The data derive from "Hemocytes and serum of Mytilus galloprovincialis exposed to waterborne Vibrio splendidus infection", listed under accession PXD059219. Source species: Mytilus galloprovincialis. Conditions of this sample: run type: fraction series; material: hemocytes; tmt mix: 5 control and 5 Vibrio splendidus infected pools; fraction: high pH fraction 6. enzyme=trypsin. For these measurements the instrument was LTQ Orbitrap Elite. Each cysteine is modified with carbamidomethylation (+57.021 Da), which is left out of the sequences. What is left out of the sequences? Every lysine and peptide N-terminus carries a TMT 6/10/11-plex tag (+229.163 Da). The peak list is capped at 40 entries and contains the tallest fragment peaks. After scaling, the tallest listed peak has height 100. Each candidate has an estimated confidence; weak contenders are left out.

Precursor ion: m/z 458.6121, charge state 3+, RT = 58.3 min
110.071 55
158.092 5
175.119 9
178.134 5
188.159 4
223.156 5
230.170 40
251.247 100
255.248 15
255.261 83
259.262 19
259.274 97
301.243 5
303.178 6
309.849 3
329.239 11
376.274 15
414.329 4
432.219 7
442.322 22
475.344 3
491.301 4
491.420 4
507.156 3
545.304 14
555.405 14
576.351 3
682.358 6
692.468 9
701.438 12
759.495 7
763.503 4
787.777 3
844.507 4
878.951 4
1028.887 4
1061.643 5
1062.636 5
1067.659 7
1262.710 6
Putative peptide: VLIHHIEAGR
Conf.: very high
Elemental formula: C59[13C]4H105N18[15N]O15
Precursor mass error: +0.2 ppm
Share of listed intensity explained: 33%
Observed mass: 1372.814 Da
Order not fixed by the main ion series: A8-G9
Labelled peaks:
110.071 55 immonium H
158.092 5 y1-NH3
175.119 9 y1
178.134 5 unknown
188.159 4 unknown
223.156 5 unknown
230.170 40 intact tag
251.247 100 unknown
255.248 15 unknown
255.261 83 unknown
259.262 19 unknown
259.274 97 unknown
301.243 5 a1
303.178 6 y3
309.849 3 unknown
329.239 11 b1
376.274 15 unknown
414.329 4 a2
432.219 7 y4
442.322 22 b2
475.344 3 unknown
491.301 4 unknown
491.420 4 unknown
507.156 3 unknown
545.304 14 y5
555.405 14 b3
576.351 3 unknown
682.358 6 y6
692.468 9 b4
701.438 12 unknown
759.495 7 unknown
763.503 4 unknown
787.777 3 unknown
844.507 4 unknown
878.951 4 unknown
1028.887 4 unknown
1061.643 5 unknown
1062.636 5 unknown
1067.659 7 unknown
1262.710 6 unknown